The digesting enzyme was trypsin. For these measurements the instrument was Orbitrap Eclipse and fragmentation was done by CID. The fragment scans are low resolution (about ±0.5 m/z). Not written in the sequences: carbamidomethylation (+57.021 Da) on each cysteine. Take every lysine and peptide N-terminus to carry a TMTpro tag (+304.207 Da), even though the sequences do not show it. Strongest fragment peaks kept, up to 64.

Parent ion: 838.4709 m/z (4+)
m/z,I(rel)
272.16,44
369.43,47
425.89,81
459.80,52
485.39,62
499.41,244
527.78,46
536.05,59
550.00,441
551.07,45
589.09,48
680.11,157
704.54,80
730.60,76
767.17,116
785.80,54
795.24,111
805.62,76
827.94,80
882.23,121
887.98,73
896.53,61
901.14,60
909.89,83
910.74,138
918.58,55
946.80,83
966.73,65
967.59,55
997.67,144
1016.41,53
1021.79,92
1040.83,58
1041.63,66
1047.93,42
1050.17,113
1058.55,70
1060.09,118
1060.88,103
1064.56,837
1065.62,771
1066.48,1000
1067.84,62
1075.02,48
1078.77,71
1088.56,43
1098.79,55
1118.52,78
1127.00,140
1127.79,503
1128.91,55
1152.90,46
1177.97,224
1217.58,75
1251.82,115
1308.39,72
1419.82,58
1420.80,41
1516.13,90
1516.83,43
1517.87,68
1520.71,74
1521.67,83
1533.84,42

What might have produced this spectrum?
KLFTPYTETEINEEELTKPR (confidence 0.99)

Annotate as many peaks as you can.
272.16	y2
369.43	b1(2+)
425.89	b2(2+)
459.80	y5(2+)
499.41	b3(2+)
550.00	b4(2+)
680.11	b6(2+)
704.54	y3
730.60	b7(2+)
767.17	y10(2+)
795.24	b8(2+)
805.62	y4
882.23	y12(2+)
901.14	b10-18(2+)
909.89	b10(2+)
918.58	y5
946.80	y13(2+)
966.73	b11(2+)
997.67	b3
1078.77	y15(2+)
1098.79	b4
1127.00	y16(2+)
1152.90	b14(2+)
1177.97	y17(2+)
1419.82	y9
1420.80	y9 13C